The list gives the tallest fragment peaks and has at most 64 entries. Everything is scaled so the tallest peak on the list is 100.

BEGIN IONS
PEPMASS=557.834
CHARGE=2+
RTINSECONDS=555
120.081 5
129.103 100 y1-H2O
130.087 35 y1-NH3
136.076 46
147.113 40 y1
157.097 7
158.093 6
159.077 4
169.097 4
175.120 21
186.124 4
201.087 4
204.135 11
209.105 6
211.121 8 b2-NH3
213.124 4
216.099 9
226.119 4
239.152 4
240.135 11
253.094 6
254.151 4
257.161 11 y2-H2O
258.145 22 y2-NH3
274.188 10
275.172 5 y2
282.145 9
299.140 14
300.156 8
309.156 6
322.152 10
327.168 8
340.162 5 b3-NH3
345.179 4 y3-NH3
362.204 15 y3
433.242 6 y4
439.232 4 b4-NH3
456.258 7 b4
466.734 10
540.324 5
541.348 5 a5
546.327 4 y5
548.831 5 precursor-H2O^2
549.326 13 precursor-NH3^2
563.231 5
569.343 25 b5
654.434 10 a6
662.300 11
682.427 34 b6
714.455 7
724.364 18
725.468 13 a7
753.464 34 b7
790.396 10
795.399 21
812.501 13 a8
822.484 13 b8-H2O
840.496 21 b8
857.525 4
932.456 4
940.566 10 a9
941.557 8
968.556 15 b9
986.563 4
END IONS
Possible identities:
#1 AREVLLASQK: 99%
Modifications: none
Formula: C48H87N15O15
Bonds covered: 6 of 9
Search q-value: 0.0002
From protein: Small ribosomal subunit protein bS16m (MRPS16, Q9Y3D3)
Location: 115-124
Protein's organism: Homo sapiens
Neutral mass: 1113.653 Da
Order not shown by the fragments: A1-V4

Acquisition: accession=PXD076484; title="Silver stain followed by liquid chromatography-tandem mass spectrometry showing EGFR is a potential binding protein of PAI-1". Sample origin: Homo sapiens. Recorded for this sample: strain: Panc-1; material: pancreatic ductal adenocarcinoma cells; treatment: pull-down with bait Flag-PAI-1; extract: anti-Flag immunoprecipitate. Proteolysis was carried out with trypsin. The mass spectrometer used was Q Exactive Plus, with HCD as the fragmentation method.